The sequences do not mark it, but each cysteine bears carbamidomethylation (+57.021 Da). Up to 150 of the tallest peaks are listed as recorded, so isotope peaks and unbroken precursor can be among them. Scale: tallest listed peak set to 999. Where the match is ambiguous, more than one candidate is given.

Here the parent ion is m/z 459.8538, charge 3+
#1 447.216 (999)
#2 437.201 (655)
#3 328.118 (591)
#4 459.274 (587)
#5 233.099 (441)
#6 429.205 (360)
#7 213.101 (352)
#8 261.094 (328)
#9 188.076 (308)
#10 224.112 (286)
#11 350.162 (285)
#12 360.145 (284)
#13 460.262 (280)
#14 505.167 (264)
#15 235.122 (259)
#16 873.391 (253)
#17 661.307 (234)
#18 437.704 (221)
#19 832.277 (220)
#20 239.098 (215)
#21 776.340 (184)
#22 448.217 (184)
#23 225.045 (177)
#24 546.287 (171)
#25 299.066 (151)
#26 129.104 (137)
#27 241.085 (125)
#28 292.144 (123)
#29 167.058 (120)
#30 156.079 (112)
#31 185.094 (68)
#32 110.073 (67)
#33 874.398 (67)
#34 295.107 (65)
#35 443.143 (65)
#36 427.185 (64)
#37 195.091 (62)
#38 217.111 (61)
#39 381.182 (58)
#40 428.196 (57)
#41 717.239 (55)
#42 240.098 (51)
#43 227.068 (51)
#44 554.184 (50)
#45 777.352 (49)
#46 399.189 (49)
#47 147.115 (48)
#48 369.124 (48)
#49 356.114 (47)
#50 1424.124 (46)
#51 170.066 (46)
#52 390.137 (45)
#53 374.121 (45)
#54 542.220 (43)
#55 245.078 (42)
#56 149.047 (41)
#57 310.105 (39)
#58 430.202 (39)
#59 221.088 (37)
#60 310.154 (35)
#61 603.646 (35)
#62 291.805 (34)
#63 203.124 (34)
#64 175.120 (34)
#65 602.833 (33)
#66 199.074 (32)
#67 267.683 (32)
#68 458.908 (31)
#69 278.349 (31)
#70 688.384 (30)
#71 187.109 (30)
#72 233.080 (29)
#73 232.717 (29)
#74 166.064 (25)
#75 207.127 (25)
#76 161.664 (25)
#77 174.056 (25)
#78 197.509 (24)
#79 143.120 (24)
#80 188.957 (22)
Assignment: MEEDPDDVPHGH (99%)
Monoisotopic mass: 1376.5303 Da
Share of listed intensity explained: 65%
Backbone bonds with an ion: 10 of 11
Organism: Homo sapiens
Observed mass: 1376.540 Da
Residues whose order the peaks leave open: M1-E2
Peak annotations:
110.073,imm(H)
156.079,y(1)
195.091,y(2)-H2O
207.127,internal-PH-CO
213.101,y(2)
224.112,y(4)++
227.068,internal-ED-H2O
233.099,a(2)
235.122,internal-PH
245.078,internal-ED
261.094,b(2)
292.144,internal-PHG
328.118,internal-DPD
350.162,y(3)
390.137,b(3)
427.185,internal-PDDV
428.196,y(8)-H2O++
429.205,y(4)-H2O
437.201,y(8)++
437.704,y(8)++ iso1
443.143,internal-DPDD
447.216,y(4)
448.217,y(4) iso1
505.167,b(4)
546.287,y(5)
661.307,y(6)
717.239,b(6)
776.340,y(7)
832.277,b(7)
873.391,y(8)
874.398,y(8) iso1

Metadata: Sample species: Homo sapiens. Tandem mass spectra were obtained by HCD.